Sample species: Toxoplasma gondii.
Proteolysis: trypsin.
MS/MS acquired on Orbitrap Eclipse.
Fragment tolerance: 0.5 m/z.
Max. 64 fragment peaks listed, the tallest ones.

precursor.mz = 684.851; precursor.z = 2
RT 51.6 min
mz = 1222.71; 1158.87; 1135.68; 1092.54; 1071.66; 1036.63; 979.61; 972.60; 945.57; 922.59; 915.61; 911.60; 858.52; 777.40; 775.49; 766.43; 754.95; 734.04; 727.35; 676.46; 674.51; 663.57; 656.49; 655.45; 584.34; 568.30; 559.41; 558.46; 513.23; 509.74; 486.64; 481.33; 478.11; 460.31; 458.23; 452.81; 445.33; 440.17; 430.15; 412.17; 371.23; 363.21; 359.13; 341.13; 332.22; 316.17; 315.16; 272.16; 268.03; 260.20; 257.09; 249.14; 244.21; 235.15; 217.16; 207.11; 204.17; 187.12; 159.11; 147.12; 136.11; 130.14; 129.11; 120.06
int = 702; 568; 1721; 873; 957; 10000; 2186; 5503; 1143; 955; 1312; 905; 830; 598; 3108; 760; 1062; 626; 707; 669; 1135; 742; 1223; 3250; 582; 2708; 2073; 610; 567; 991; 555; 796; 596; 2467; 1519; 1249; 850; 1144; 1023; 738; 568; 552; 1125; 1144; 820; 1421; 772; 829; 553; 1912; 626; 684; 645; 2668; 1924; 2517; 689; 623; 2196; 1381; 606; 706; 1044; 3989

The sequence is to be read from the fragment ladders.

The neutral mass calculated from the precursor m/z 684.851 and charge 2+ is 1367.687 Da.

Here is the y series, read from the C-terminus and starting from water plus a proton (19.018):
y1 147.12: +128.10 = K/Q
y2 204.17: +57.05 = G
y3 332.22: +128.05 = K/Q
y4 445.33: +113.11 = L/I
y5 558.46: +113.13 = L/I
y6 655.45: +96.99 = P
y8 911.60: +256.15 = tentatively K/Q + K/Q
Whole peptide (MH+) minus the last y ion: 457.09 = an unresolved gap

b ladder (N-terminus first), start = proton (1.007):
b2 272.16: +271.15 = a gap that could be D + R
b3 359.13: +86.97 = S
b4 458.23: +99.10 = V
b ion 1222.71: +764.48 = an unresolved gap
The gap from the last b ion to the whole peptide (MH+, less water) is 127.97, which corresponds to K/Q

That gives [271.15]SV[256.15]PLL(K/Q)G(K/Q); these steps do not settle the rest. I and L are not distinguished.

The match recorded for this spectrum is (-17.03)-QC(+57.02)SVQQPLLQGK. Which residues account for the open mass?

271.15 = (-17.03)-QC(+57.02) (calculated 271.063)
256.15 = QQ (calculated 256.117)
Peptide mass: 1367.687 Da (calculated).

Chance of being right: 0.99
Fragment annotation:
- 147.12: y1
- 204.17: y2
- 332.22: y3
- 445.33: y4
- 558.46: y5
- 655.45: y6
- 911.60: y8
- 272.16: b2
- 359.13: b3
- 458.23: b4
- 1222.71: b11
- 129.11: y1-H2O
- 187.12: y2-NH3
- 315.16: y3-NH3
- 766.43: y7-NH3
- 341.13: b3-H2O
- 440.17: b4-H2O
- 568.30: b5-H2O
- 244.21: a2
- 430.15: a4
- 656.49: y6 13C